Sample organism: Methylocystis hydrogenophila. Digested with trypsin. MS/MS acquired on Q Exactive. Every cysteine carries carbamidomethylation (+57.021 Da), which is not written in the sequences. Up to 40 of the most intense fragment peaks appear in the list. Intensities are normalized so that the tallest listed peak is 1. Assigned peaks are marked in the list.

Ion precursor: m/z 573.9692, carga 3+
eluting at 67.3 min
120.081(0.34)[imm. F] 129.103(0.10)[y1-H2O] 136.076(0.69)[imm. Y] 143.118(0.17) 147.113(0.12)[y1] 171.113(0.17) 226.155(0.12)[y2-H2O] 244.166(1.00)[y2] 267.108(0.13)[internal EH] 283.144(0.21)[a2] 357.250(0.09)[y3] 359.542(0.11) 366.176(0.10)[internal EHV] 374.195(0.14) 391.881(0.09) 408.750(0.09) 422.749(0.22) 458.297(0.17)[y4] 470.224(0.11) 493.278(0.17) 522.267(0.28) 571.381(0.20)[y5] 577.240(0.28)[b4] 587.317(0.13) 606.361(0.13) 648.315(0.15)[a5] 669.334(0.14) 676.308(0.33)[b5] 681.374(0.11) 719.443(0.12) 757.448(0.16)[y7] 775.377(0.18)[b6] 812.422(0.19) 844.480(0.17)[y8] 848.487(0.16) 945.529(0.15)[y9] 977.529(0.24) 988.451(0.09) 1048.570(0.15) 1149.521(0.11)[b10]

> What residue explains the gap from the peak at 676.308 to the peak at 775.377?
Observed 99.069, residue mass 99.068, matched to valine (V).

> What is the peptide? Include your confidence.
YFEHVVTSGEITIPK, 99%
Probably co-isolated: VAEELIFGAAK, charge 2, m/z 574.32; its peaks: b2 171.113, y5 493.278, y6 606.361, y7 719.443, y8 848.487, y9 977.529, y10 1048.570